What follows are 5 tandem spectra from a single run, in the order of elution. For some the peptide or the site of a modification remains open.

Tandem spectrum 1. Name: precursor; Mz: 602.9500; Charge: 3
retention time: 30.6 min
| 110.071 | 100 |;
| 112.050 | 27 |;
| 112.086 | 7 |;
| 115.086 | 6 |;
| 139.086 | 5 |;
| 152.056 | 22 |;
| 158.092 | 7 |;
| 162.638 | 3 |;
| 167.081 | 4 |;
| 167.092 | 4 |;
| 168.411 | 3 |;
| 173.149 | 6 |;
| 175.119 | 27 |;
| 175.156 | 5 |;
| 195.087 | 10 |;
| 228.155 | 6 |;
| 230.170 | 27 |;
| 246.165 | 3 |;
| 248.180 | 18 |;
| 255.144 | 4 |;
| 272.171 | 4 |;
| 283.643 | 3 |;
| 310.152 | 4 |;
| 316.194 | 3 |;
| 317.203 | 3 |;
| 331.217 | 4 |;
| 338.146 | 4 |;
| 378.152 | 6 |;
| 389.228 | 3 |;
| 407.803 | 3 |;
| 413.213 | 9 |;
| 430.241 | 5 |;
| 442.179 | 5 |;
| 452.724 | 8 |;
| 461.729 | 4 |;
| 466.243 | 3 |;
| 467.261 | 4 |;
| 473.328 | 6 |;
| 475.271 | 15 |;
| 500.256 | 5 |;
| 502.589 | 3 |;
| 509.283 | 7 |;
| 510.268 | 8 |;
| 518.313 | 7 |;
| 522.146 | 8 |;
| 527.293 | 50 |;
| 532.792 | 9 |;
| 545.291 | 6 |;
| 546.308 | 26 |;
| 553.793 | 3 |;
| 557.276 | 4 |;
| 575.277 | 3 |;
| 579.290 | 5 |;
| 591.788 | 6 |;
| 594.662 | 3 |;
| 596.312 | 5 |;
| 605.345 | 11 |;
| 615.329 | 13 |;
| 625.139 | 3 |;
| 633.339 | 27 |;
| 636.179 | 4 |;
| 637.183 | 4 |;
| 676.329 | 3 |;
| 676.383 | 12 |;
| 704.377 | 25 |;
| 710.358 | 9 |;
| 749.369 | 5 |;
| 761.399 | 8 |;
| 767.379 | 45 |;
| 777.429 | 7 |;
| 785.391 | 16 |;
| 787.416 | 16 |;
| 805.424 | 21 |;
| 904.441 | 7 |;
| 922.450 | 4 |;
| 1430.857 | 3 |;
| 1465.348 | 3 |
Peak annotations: 175.119 = y(1) | 430.241 = y(4) | 527.293 = y(5) | 331.217 = b(1) | 475.271 = b(3) | 546.308 = b(4) | 633.339 = b(5) | 704.377 = b(6) | 805.424 = b(7) | 500.256 = b(9)++ | 557.276 = b(11)++ | 158.092 = y(1)-NH3 | 413.213 = y(4)-NH3 | 509.283 = y(5)-H2O | 510.268 = y(5)-NH3 | 255.144 = y(5)-H2O++ | 596.312 = y(6)-H3PO4 | 710.358 = y(8)-H3PO4 | 767.379 = y(9)-H3PO4 | 904.441 = y(10)-H3PO4 | 452.724 = y(10)-H3PO4++ | 615.329 = b(5)-H2O | 787.416 = b(7)-H2O | 591.788 = b(12)-H3PO4++ | 518.313 = a(4) | 605.345 = a(5) | 676.383 = a(6) | 777.429 = a(7) | 167.092 = HG-CO internal | 195.087 = HG internal | 310.152 = ATH internal | 110.071 = H immonium | 112.086 = R-NH3 immonium | 230.170 = whole tag
Putative peptide: [TMT6plex]-TGSASATHGGGS[Phospho]PPGTR [very high, 99%]
Intensity explained: 68% | Cleavages seen: 11 of 16 | From protein: Large proline-rich protein BAG6 (BAG6, P46379) | Precursor neutral mass: 1805.828 Da | Specificity: one end was not made by the enzyme | Residues whose order the peaks leave open: G2-S3, H8-G9, P14-T16

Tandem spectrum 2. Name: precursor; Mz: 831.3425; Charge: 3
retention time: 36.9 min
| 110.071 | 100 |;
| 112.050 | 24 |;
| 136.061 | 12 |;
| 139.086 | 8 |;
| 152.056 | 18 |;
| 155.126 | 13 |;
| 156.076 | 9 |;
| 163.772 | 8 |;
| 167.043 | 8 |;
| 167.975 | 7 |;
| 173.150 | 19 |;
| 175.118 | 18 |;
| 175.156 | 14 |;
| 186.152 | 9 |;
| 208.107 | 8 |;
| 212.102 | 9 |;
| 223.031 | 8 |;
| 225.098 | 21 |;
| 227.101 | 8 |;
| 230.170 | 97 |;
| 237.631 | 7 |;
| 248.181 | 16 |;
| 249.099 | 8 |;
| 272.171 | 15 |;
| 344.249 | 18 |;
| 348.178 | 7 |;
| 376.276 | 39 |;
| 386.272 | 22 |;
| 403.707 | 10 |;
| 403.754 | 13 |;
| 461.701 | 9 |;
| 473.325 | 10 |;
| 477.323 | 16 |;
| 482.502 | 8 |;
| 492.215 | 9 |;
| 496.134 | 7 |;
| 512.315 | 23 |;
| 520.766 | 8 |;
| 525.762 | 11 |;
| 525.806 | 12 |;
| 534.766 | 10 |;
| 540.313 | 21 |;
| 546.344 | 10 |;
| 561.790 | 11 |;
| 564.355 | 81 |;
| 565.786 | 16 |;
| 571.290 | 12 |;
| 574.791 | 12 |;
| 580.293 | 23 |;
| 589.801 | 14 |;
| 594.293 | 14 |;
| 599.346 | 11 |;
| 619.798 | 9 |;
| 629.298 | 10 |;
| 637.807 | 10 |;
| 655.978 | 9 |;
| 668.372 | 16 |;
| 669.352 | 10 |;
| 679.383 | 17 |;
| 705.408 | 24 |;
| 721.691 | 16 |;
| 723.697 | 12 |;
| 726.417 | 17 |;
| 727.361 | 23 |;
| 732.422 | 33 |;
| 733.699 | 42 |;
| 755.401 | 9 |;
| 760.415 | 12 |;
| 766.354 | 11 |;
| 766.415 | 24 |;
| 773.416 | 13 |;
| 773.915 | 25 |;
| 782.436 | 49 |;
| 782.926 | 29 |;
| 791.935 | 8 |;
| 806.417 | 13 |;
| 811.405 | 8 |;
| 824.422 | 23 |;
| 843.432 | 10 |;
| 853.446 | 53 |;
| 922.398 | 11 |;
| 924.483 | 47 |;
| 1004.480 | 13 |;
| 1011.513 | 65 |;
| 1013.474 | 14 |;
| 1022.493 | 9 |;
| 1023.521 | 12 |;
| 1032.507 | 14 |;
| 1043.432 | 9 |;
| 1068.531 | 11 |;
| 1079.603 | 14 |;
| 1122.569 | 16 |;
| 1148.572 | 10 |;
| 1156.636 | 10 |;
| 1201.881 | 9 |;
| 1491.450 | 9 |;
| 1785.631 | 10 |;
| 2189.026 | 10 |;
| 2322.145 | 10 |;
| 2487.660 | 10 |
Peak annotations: 376.276 = y(1) | 477.323 = y(2) | 564.355 = y(3) | 679.383 = y(4) | 766.415 = y(5) | 853.446 = y(6) | 924.483 = y(7) | 1011.513 = y(8) | 1148.572 = y(9) | 574.791 = y(9)++ | 386.272 = b(1) | 546.344 = y(3)-H2O | 565.786 = y(9)-H2O++ | 512.315 = b(3)-H3PO4 | 599.346 = b(4)-H3PO4 | 110.071 = H immonium | 230.170 = whole tag
Putative peptide: [TMT6plex]-RGS[Phospho]SS[Phospho]SS[Phospho]PEHSASSDSTK[TMT6plex] [very low, 20%]; or [TMT6plex]-RGS[Phospho]SS[Phospho]S[Phospho]SPEHSASSDSTK[TMT6plex] [very low, 15%]; or [TMT6plex]-RGS[Phospho]SSS[Phospho]S[Phospho]PEHSASSDSTK[TMT6plex] [very low, 15%]; or [TMT6plex]-RGSS[Phospho]S[Phospho]SS[Phospho]PEHSASSDSTK[TMT6plex] [very low, 15%]
Precursor neutral mass: 2491.006 Da

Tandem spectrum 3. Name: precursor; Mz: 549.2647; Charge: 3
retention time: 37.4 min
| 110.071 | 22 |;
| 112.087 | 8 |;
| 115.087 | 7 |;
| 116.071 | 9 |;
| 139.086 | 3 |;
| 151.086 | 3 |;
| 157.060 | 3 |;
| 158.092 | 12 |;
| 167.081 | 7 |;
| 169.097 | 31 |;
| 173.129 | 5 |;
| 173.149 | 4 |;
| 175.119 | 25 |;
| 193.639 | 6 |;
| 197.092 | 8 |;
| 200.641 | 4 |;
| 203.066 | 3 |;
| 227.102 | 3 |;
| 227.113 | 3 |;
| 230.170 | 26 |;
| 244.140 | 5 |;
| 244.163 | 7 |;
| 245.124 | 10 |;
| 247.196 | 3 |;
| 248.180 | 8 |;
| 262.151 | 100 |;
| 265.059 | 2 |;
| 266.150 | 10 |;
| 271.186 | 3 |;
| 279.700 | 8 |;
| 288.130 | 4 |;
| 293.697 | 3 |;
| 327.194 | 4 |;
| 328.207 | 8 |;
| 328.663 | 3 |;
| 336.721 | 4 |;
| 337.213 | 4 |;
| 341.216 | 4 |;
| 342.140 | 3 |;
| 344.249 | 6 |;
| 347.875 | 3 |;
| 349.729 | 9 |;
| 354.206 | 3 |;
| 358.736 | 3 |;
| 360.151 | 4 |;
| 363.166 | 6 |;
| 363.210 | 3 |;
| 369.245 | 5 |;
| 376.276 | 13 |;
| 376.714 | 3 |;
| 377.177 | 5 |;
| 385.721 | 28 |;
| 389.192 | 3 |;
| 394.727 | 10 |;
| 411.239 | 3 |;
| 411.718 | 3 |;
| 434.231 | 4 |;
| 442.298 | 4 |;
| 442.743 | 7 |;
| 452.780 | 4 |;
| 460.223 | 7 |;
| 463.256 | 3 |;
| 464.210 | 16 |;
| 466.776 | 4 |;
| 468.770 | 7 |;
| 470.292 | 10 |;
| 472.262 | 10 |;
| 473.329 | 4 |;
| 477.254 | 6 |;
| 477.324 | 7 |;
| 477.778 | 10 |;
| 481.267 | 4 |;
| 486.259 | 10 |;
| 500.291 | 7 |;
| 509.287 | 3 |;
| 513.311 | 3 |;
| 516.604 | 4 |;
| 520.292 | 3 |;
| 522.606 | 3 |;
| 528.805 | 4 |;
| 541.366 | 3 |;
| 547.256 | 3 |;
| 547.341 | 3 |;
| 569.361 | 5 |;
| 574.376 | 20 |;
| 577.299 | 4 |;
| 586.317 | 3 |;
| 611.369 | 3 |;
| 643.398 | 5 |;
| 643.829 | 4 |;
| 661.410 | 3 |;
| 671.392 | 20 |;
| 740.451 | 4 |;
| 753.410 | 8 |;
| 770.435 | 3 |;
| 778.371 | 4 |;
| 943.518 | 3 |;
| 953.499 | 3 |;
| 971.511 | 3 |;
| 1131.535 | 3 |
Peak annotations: 175.119 = y(1) | 262.151 = y(2) | 377.177 = y(3) | 193.639 = b(1)++ | 244.163 = b(2)++ | 293.697 = b(3)++ | 337.213 = b(4)++ | 394.727 = b(5)++ | 158.092 = y(1)-NH3 | 244.140 = y(2)-H2O | 245.124 = y(2)-NH3 | 360.151 = y(3)-NH3 | 470.292 = b(2)-NH3 | 569.361 = b(3)-NH3 | 328.207 = b(4)-H2O++ | 770.435 = b(5)-H2O | 385.721 = b(5)-H2O++ | 442.743 = b(6)-H2O++ | 971.511 = b(7)-H2O | 486.259 = b(7)-H2O++ | 586.317 = b(9)-H3PO4++ | 643.829 = b(10)-H3PO4++ | 516.604 = p-H3PO4+++ | 112.087 = R-NH3 immonium | 230.170 = whole tag
Putative peptide: [TMT6plex]-RTVSDNSLS[Phospho]N[Deamidated]SR [moderate, 80%]
Precursor neutral mass: 1644.772 Da

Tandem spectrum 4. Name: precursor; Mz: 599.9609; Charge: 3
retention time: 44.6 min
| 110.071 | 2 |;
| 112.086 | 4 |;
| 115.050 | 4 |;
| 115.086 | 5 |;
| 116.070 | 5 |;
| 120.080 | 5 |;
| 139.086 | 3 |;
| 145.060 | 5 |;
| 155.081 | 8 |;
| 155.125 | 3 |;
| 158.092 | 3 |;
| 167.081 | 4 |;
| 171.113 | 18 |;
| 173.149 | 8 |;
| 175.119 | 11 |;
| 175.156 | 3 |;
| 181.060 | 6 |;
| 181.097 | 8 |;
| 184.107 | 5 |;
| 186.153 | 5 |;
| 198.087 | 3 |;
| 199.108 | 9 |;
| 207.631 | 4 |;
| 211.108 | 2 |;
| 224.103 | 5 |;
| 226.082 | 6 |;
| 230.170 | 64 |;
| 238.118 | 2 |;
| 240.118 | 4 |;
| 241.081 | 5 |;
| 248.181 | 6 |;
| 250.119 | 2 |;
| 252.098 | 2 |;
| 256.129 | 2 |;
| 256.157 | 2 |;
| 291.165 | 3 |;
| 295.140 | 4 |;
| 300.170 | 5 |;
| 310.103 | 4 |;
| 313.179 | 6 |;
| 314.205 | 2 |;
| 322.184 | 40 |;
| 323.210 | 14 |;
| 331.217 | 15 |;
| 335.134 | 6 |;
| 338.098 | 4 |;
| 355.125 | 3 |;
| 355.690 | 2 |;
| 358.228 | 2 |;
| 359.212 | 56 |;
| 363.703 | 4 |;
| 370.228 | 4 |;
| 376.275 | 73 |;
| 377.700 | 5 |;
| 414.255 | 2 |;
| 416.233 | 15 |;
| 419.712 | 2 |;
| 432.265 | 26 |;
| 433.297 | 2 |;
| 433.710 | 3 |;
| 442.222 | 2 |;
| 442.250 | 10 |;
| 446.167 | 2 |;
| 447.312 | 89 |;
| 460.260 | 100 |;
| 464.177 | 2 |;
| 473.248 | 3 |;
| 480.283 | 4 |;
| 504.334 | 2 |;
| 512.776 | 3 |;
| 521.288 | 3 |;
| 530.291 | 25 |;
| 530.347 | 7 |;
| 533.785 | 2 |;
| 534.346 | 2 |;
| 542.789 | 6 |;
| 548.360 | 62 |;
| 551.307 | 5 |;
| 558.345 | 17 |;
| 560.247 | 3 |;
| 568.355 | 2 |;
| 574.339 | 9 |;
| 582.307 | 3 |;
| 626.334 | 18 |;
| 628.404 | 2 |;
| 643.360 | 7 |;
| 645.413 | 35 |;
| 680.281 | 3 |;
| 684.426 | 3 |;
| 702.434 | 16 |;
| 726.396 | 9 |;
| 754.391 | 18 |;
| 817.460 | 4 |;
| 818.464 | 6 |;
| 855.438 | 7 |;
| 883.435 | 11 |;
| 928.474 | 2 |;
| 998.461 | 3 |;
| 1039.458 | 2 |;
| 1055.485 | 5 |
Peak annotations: 376.275 = y(1) | 447.312 = y(2) | 548.360 = y(3) | 645.413 = y(4) | 323.210 = y(4)++ | 702.434 = y(5) | 817.460 = y(6) | 359.212 = b(1) | 460.260 = b(2) | 530.347 = y(3)-H2O | 314.205 = y(4)-H2O++ | 684.426 = y(5)-H2O | 442.250 = b(2)-H2O | 626.334 = b(4)-H3PO4 | 754.391 = b(5)-H3PO4 | 883.435 = b(6)-H3PO4 | 998.461 = b(7)-H3PO4 | 1055.485 = b(8)-H3PO4 | 331.217 = a(1) | 432.265 = a(2) | 155.081 = GP internal | 171.113 = TP-CO internal | 181.097 = TP-H2O internal | 199.108 = TP internal | 238.118 = GPT-H2O internal | 256.129 = GPT internal | 230.170 = whole tag
Putative peptide: [TMT6plex]-ETPS[Phospho]QEN[Deamidated]GPTAK[TMT6plex] [high, 90%]
Intensity explained: 65% | Cleavages seen: 8 of 11 | From protein: Protein phosphatase 1G (PPM1G, O15355) | Precursor neutral mass: 1796.861 Da | Residues whose order the peaks leave open: P3-E6

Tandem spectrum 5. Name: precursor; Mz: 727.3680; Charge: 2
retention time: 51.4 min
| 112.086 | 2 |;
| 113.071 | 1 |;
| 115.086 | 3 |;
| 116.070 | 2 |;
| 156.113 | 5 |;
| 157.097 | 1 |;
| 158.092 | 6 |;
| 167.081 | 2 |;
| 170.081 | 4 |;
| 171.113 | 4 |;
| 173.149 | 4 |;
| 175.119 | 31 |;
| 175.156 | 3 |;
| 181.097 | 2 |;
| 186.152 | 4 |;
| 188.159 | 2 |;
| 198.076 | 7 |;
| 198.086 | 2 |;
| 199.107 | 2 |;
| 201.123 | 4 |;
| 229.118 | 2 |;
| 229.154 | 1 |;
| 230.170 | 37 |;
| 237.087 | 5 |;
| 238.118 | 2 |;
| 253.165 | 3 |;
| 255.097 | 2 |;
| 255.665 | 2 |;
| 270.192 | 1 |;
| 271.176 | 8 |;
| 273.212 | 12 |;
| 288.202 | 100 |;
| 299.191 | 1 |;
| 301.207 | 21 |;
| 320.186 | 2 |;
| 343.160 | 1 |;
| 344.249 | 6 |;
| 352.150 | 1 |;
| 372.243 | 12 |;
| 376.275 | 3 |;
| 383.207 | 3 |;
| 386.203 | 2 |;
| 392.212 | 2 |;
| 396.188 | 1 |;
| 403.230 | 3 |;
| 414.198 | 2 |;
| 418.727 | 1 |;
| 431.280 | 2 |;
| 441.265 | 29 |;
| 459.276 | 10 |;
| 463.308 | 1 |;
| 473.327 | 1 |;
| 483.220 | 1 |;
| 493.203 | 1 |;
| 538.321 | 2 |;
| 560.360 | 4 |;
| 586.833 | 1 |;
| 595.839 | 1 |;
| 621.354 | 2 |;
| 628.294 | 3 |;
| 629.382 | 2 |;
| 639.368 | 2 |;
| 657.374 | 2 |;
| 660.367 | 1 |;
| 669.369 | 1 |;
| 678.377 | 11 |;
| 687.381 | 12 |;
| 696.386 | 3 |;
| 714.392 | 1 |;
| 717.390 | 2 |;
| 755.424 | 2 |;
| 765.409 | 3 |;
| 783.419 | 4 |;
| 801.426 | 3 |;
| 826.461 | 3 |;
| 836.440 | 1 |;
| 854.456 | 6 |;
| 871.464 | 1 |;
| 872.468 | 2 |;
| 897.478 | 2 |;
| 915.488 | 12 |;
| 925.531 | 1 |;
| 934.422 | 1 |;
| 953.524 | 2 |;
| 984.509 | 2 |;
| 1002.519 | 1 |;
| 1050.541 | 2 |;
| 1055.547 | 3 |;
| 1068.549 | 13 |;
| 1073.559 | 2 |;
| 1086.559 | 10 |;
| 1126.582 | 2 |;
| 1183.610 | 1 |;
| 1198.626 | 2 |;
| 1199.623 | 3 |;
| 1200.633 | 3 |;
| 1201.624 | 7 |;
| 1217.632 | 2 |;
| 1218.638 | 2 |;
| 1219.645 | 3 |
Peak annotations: 175.119 = y(1) | 288.202 = y(2) | 403.230 = y(3) | 660.367 = y(6) | 717.390 = y(7) | 915.488 = y(9) | 301.207 = b(1) | 372.243 = b(2) | 158.092 = y(1)-NH3 | 270.192 = y(2)-H2O | 271.176 = y(2)-NH3 | 386.203 = y(3)-NH3 | 897.478 = y(9)-H2O | 984.509 = y(10)-H3PO4 | 1055.547 = y(11)-H3PO4 | 441.265 = b(3)-H3PO4 | 538.321 = b(4)-H3PO4 | 639.368 = b(5)-H3PO4 | 696.386 = b(6)-H3PO4 | 783.419 = b(7)-H3PO4 | 854.456 = b(8)-H3PO4 | 934.422 = b(8)-H2O | 953.524 = b(9)-H3PO4 | 1068.549 = b(10)-H3PO4 | 273.212 = a(1) | 344.249 = a(2) | 678.377 = p-H3PO4++ | 171.113 = AV internal | 181.097 = PT-H2O internal | 199.107 = PT internal | 201.123 = DI-CO internal | 229.118 = DI internal | 343.160 = PTGS internal | 414.198 = PTGSA internal | 112.086 = R-NH3 immonium | 230.170 = whole tag
Putative peptide: [TMT6plex]-AAS[Phospho]PTGSAVDIR [very high, 98%]
Intensity explained: 67% | Cleavages seen: 8 of 11 | From protein: Neuroblast differentiation-associated protein AHNAK (AHNAK, Q09666) | Precursor neutral mass: 1452.721 Da | Specificity: one end was not made by the enzyme | Residues whose order the peaks leave open: P4-T5, S7-V9

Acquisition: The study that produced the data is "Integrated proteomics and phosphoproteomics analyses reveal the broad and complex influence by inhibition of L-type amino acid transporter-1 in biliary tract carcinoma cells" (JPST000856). Species of origin: Homo sapiens. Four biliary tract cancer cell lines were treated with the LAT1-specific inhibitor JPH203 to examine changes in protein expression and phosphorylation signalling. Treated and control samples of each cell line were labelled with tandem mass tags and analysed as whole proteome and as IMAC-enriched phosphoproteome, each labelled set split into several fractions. Recorded for this sample: strain: HuCCT1; material: biliary tract cancer cells; extract: IMAC phosphopeptide enrichment. Peptides were generated by digestion with trypsin. The mass spectrometer used for acquisition was Q Exactive.